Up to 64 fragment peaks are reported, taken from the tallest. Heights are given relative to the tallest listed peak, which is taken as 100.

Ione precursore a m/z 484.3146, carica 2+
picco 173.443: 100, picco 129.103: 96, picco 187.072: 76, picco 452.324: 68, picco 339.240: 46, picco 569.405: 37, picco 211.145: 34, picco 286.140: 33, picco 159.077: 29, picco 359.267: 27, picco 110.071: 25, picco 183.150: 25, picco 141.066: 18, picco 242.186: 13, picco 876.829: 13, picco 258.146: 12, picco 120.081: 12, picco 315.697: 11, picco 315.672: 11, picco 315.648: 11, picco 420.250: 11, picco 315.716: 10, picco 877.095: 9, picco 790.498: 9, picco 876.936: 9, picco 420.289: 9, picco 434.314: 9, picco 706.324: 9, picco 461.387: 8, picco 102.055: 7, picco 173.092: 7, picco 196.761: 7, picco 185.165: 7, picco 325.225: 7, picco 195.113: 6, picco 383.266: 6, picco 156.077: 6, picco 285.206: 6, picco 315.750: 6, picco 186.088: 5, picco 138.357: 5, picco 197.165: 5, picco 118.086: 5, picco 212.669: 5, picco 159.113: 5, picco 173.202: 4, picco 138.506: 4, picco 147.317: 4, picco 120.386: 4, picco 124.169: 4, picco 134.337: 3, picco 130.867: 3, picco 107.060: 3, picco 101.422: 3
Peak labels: 187.07 (b2), 452.32 (int. LPLK), 339.24 (int. PLK), 569.41 (y5), 286.14 (b3), 159.08 (a2), 359.27 (y3), 258.15 (a3), 102.06 (imm E), 285.21 (y5++), 118.09 (y1)
Peptide matches:
1. GEVLPLKIV 0.98
Modifications: none
Chemical formula: C46H82N10O12
Monoisotopic mass: 966.6114 Da
Mass error: +3.4 ppm
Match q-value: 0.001
From protein: Cadherin EGF LAG seven-pass G-type receptor 1 (CELSR1, Q9NYQ6)
Order not fixed by the main ion series: G1-E2, P5-L6, K7-I8

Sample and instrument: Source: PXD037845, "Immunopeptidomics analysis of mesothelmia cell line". The sample material stems from Homo sapiens. Digestion enzyme: none used. The spectra were recorded on Orbitrap Fusion.